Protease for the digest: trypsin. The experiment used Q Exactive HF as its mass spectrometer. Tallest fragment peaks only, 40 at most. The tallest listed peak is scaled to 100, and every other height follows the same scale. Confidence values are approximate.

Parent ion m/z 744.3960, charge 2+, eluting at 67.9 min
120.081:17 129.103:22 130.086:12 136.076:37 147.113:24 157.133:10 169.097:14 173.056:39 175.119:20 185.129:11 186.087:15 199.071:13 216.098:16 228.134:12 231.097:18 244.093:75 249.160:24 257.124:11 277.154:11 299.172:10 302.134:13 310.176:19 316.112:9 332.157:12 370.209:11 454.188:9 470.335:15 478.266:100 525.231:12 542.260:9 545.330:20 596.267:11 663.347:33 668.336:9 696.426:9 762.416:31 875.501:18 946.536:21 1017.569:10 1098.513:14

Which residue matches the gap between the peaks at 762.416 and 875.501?
The step is 113.085; leucine or isoleucine (L/I) has residue mass 113.084 and matches it.

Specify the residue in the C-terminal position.
Lysine, symbol K.

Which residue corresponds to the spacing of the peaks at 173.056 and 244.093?
That is a gap of 71.037, so it matches alanine (A) (residue mass 71.037).

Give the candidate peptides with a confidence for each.
1. N[Deamidated]GALNAAIVGQPAYK (90%)

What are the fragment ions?
478.266 = y4 | 244.093 = b3 | 173.056 = b2 | 136.076 = immonium Y | 663.347 = y6 | 762.416 = y7 | 147.113 = y1 | 129.103 = y1-H2O | 946.536 = y9 | 310.176 = y2 | 875.501 = y8 | 216.098 = a3 | 186.087 = internal-NA | 169.097 = internal-PA | 525.231 = b6-NH3 | 130.086 = y1-NH3 | 228.134 = internal-LN | 185.129 = internal-AL | 370.209 = internal-ALNA | 596.267 = b7-NH3 | 257.124 = internal-NAA | 157.133 = internal-AL-CO | 1017.569 = y10 | 299.172 = internal-ALN | 542.260 = b6

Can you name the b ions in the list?
b2, b3 and b6.

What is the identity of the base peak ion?
m/z: 478.266 | Ion: y4 | Description: the last 4 residues (PAYK), charge 1+

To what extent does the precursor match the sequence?
Taking 744.3963 as the calculated m/z, the error equals -0.4 ppm.